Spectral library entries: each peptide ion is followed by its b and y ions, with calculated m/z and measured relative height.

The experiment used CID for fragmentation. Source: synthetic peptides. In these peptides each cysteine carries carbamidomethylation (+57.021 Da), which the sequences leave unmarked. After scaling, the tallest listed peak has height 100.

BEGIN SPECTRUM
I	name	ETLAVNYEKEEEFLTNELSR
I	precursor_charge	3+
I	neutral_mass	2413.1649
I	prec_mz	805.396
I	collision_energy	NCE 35
m/z,RelativeIntensity,annotation
262.151,11,y2
344.182,3,b3
360.188,2,y6^2+
375.235,10,y3
415.219,5,b4
416.730,2,y7^2+
490.264,3,y8^2+
504.278,10,y4
514.287,6,b5
554.785,1,y9^2+
589.290,1,b10^2+
618.321,43,y5
619.307,13,y10^2+
628.330,3,b6
653.812,9,b11^2+
683.828,4,y11^2+
718.333,18,b12^2+
719.368,100,y6
747.875,3,y12^2+
791.393,29,b7
812.397,1,y13^2+
832.452,29,y7
848.409,28,b14^2+
893.928,4,y14^2+
898.933,26,b15^2+
920.436,6,b8
950.950,29,y15^2+
955.955,4,b16^2+
979.521,21,y8
1000.484,21,y16^2+
1020.476,23,b17^2+
1036.003,14,y17^2+
1048.531,3,b9
1077.018,48,b18^2+
1092.545,13,y18^2+
1108.563,8,y9
1120.534,19,b19^2+
1143.068,2,y19^2+
1177.573,2,b10
1237.606,1,y10
1306.616,4,b11
1435.659,7,b12
1582.727,3,b13
END SPECTRUM

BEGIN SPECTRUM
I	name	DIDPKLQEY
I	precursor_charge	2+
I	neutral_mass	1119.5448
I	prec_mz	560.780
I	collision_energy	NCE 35
m/z,RelativeIntensity,annotation
182.081,43,y1
229.118,46,b2
311.124,18,y2
341.692,3,b6^2+
344.145,61,b3
389.211,3,y6^2+
405.721,3,b7^2+
439.182,9,y3
441.198,6,b4
446.724,20,y7^2+
470.243,74,b8^2+
503.266,2,y8^2+
552.266,65,y4
569.293,3,b5
680.361,9,y5
682.377,13,b6
777.414,100,y6
810.436,87,b7
892.441,83,y7
939.478,97,b8
END SPECTRUM

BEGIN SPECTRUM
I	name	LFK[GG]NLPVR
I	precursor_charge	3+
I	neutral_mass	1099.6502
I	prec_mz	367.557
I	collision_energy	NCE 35
m/z,RelativeIntensity,annotation
175.119,83,y1
186.124,100,y3^2+
242.666,18,y4^2+
252.152,7,b3^2+
261.160,38,b2
274.187,40,y2
299.687,2,y5^2+
309.174,21,b4^2+
371.240,36,y3
414.242,12,b6^2+
420.756,51,y6^2+
484.324,11,y4
494.290,40,y7^2+
503.298,21,b3
598.367,4,y5
617.341,41,b4
730.425,29,b5
END SPECTRUM